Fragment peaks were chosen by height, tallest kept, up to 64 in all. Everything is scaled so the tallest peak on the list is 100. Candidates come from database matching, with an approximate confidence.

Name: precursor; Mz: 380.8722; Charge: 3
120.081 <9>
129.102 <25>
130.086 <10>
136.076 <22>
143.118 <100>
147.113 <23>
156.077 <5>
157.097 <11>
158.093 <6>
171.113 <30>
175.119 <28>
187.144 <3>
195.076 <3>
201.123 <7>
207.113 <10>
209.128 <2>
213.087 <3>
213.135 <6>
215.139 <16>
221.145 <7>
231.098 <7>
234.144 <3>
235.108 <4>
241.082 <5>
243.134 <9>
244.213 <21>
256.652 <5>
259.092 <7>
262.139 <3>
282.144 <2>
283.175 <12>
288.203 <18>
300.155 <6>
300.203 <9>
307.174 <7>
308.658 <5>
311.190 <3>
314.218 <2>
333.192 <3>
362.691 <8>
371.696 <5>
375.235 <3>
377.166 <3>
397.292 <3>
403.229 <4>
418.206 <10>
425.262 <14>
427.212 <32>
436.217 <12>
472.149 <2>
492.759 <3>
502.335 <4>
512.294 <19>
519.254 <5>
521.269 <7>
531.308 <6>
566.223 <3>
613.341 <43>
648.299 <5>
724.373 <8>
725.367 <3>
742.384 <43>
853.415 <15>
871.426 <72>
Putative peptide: VGIEETSHIR, firm
Mods: none | Molecular formula: C48H81N15O17 | Calculated mass: 1139.5935 Da | Matched intensity: 68% | Cleavages seen: 9 of 9 | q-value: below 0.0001 | Protein's organism: Entamoeba histolytica
Marked peaks: y1 175.12 | y2 288.20 | y3 425.26 | y3^2 213.14 | y4 512.29 | y4^2 256.65 | y5 613.34 | y5^2 307.17 | y6 742.38 | y6^2 371.70 | y7 871.43 | y7^2 436.22 | y8^2 492.76 | y9^2 521.27 | b2 157.10 | y1-NH3 158.09 | y6-H2O 724.37 | y6-H2O^2 362.69 | b8-H2O^2 418.21 | a2 129.10 | internal GI-CO 143.12 | internal GI 171.11 | internal ET-H2O 213.09 | internal IE-CO 215.14 | internal ET 231.10 | internal EE-H2O 241.08 | internal IE 243.13 | internal EE 259.09 | internal GIE-H2O 282.14 | internal GIE 300.16

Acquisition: The analysed material came from Entamoeba histolytica HM-1:IMSS. Experimental condition: strain: HM-1:IMSS; material: trophozoites; genotype: empty vector (pEhEx-HA mock); treatment: DSP crosslinking; medium: BIS medium; extract: anti-HA co-immunoprecipitation eluate. The sample was digested using trypsin. These spectra were measured on Orbitrap Fusion Lumos.